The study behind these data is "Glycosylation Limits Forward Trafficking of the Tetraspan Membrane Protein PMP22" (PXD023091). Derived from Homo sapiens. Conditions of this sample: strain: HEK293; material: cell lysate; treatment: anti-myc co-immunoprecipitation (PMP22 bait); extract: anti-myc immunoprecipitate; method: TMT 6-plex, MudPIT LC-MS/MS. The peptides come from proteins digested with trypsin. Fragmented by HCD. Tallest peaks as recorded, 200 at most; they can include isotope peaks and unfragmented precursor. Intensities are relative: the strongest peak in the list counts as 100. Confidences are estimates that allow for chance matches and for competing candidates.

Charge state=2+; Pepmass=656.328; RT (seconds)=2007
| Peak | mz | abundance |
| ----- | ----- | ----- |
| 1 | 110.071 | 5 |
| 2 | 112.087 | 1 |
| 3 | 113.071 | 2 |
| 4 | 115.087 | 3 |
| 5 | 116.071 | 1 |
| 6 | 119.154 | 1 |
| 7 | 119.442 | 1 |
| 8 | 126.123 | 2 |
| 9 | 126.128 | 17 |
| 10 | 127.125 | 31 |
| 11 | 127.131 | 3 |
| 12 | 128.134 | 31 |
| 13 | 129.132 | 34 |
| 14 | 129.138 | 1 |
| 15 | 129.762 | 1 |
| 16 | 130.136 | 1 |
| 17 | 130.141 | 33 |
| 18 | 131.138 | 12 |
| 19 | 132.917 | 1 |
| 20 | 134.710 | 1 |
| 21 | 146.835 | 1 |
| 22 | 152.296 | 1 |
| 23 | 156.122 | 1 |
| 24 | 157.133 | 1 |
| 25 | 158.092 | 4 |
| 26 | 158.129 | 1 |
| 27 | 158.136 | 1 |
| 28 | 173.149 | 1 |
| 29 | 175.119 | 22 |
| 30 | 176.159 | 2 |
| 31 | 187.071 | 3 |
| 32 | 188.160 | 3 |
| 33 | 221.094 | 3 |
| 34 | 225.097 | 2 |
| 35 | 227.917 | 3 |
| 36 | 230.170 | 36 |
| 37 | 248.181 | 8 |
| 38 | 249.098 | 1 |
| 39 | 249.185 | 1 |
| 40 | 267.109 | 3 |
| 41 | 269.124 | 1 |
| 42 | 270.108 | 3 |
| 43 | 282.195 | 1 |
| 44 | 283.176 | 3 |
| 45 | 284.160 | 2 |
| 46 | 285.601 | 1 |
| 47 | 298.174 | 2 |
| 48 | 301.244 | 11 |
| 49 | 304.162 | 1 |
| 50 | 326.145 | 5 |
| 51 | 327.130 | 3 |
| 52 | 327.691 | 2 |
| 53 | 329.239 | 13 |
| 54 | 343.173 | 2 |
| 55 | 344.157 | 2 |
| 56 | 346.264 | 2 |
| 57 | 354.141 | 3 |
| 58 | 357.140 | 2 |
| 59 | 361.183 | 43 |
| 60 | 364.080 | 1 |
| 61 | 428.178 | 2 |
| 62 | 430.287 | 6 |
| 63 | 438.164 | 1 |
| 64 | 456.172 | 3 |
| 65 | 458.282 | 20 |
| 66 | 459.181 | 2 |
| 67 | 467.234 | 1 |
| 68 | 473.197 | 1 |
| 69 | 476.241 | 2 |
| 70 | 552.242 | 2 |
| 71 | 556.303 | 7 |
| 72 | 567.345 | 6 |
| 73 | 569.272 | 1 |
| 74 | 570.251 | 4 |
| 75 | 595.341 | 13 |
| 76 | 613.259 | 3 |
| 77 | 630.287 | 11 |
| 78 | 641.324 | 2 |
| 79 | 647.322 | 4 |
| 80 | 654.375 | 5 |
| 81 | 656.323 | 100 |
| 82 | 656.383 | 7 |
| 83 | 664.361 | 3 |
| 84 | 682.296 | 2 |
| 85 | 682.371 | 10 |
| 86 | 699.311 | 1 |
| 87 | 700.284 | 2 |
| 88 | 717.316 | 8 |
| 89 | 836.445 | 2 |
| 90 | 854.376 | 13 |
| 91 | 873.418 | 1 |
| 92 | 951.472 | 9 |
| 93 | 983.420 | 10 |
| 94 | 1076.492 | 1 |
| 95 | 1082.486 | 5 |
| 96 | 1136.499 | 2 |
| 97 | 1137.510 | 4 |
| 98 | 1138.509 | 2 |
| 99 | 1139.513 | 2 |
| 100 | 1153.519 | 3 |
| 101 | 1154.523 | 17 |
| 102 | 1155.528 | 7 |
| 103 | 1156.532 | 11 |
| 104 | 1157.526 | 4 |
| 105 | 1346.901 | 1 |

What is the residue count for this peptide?
Its length is 10 residues.

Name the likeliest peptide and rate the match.
[+229.1629]-VEHSPGDGER
Estimated confidence: almost certain

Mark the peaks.
361.183 (y3) | 230.170 (cleaved tag) | 129.132 (reporter ion) | 130.141 (reporter ion) | 127.125 (reporter ion) | 128.134 (reporter ion) | 175.119 (y1) | 458.282 (b2) | 126.128 (reporter ion) | 854.376 (y8) | 595.341 (b3) | 329.239 (b1) | 131.138 (reporter ion) | 301.244 (a1) | 630.287 (y6) | 983.420 (y9) | 682.371 (b4) | 951.472 (b7) | 717.316 (y7) | 430.287 (a2) | 567.345 (a3) | 110.071 (H immonium) | 654.375 (a4) | 158.092 (y1-NH3) | 647.322 (precursor-H2O^2) | 270.108 (int PGD) | 456.172 (int PGDGE) | 267.109 (int EH) | 187.071 (int GE) | 127.131 (reporter ion) | 613.259 (y6-NH3) | 327.130 (int PGDG) | 664.361 (b4-H2O) | 354.141 (int EHS) | 459.181 (y4-NH3) | 344.157 (y3-NH3) | 225.097 (int HS) | 476.241 (b7^2) | 357.140 (int SPGD) | 836.445 (b6) | 126.123 (reporter ion) | 700.284 (y7-NH3) | 343.173 (y3-H2O) | 569.272 (b9^2) | 467.234 (b7-H2O^2) | 130.136 (reporter ion) | 112.087 (R-NH3 immonium) | 249.098 (int EH-H2O) | 699.311 (y7-H2O) | 304.162 (y2) | 129.138 (reporter ion)

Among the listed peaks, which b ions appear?
b1, b2, b3, b4, b6, b7 and b9.

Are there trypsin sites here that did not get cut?
The peptide contains none.

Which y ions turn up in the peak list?
y1, y2, y3, y6, y7, y8 and y9.